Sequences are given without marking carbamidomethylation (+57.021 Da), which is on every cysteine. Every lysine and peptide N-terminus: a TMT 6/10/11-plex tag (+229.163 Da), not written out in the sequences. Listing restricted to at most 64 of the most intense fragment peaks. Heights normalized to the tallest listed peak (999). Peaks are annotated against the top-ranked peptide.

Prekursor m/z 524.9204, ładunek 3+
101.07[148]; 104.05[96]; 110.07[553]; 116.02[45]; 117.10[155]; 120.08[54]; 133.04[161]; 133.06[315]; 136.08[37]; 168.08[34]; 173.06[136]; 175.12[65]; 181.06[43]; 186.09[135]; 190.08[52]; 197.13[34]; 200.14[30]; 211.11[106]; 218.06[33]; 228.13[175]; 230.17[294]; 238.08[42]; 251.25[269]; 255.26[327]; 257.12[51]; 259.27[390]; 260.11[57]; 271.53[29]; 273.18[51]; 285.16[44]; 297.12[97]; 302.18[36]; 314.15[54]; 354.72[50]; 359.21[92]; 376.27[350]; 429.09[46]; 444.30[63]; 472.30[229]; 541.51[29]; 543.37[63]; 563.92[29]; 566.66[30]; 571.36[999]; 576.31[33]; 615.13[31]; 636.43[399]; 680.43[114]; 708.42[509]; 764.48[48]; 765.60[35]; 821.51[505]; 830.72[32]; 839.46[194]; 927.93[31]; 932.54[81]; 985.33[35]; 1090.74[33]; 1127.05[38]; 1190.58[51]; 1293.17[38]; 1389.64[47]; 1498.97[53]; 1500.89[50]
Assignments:
ion	m/z
imm Q	101.07
imm M	104.05
imm H	110.07
imm C(cam)	133.04
y(1)	133.06
y(2)-NH3	173.06
y(2)	190.08
intact tag	230.17
int(QAG)	257.12
b(4)^2	354.72
b(1)	359.21
a(2)	444.30
b(2)	472.30
a(3)	543.37
b(3)	571.36
a(4)	680.43
b(4)	708.42
b(5)	839.46
Leading candidate: EIVHMQAGQCGN (99%)
Mods: only the fixed ones; Formula: C61[13C]4H106N19[15N]O21S2; Theoretical neutral mass: 1571.7387 Da; Precursor mass error: +0.4 ppm; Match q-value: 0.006; Order not shown by the fragments: Q6-C10

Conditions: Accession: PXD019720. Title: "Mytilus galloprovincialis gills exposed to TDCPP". Species: Mytilus galloprovincialis. Sample conditions: run type: fraction series; material: gills; mixed conditions: control, solvent control (acetone) and TDCPP 10 µg/L at 7 and 28 days; extract: high pH reversed-phase peptide fraction; fraction: fraction 3. The sample was digested using trypsin. MS used: LTQ Orbitrap Elite.